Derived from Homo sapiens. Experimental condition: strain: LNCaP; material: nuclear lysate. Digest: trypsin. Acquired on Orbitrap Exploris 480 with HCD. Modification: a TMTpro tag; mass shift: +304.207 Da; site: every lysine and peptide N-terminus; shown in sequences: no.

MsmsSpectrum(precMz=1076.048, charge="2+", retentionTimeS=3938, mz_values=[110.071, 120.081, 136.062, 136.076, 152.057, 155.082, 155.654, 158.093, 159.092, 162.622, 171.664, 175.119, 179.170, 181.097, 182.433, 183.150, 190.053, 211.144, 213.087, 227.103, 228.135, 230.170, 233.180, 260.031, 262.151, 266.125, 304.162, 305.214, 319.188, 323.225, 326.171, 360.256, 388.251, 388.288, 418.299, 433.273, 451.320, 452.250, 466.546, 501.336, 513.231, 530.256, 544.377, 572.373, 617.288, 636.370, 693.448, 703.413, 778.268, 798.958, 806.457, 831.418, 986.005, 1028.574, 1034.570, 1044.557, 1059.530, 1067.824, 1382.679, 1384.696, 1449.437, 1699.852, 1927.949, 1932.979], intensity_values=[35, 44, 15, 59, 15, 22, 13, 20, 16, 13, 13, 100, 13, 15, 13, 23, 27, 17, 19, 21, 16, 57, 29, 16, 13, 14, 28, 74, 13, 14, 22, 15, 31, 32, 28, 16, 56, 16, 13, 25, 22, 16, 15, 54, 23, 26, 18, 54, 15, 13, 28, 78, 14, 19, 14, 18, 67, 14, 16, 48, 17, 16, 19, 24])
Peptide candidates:
* M[+15.9949]LAMPIDLDTLSPEER, probability 99%
PTMs: oxidation on M1
Formula: C86[13C]7H156N20[15N]2O31S2
Matched intensity: 42%
From protein: Large ribosomal subunit protein mL55 (MRPL55, Q7Z7F7)
Location: 74-89
Observed mass: 2150.081 Da
Residues the ladder does not order: L2-A3, P5-D7, L8-D9, T10-L11, P13-E14
Peak labels: 175.119 y1; 304.162 y2; 530.256 y4; 617.288 y5; 831.418 y7; 1059.530 y9; 1384.696 y12; 1699.852 y15; 452.250 b1; 636.370 b3; 158.093 y1-17; 513.231 y4-17; 501.336 b2-64; 572.373 b3-64; 703.413 b4-64; 1028.574 b7-64; 326.171 int PID; 305.214 whole tag